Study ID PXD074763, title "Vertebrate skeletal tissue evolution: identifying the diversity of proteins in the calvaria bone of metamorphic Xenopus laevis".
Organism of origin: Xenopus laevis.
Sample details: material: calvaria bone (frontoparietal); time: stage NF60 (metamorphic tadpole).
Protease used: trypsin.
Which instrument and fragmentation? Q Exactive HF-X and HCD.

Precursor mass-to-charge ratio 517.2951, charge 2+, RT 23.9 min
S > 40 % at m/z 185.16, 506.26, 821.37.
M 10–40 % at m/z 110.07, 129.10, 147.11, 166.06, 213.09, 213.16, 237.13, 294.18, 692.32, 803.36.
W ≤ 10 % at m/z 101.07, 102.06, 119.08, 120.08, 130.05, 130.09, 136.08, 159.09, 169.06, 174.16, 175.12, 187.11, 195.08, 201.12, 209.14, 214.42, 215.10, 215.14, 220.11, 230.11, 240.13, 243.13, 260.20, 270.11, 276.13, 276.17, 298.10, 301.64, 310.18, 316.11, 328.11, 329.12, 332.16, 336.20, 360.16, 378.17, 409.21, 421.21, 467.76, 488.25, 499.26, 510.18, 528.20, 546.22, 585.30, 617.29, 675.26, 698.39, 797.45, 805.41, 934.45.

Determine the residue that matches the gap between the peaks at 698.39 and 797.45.
It works out to 99.06, which fits valine (V) (residue mass 99.07).

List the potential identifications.
VHVIFQYK (0.99)

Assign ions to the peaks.
101.07 Imm-Q
110.07 Imm-H
120.08 Imm-F
129.10 y1-H2O
130.09 y1-NH3
136.08 Imm-Y
147.11 y1
209.14 a2
237.13 b2
310.18 y2
336.20 b3
421.21 y3-NH3
467.76 y7++
585.30 y4
698.39 y5
797.45 y6

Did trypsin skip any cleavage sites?
None.

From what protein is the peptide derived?
Calreticulin (calr.S, Q7ZXY3), residues 145 to 152; number of other genes with the same peptide: 5.

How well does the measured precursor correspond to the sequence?
Referenced to the computed m/z of 517.2951, the error is 0.0 ppm.

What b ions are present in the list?
b2 and b3.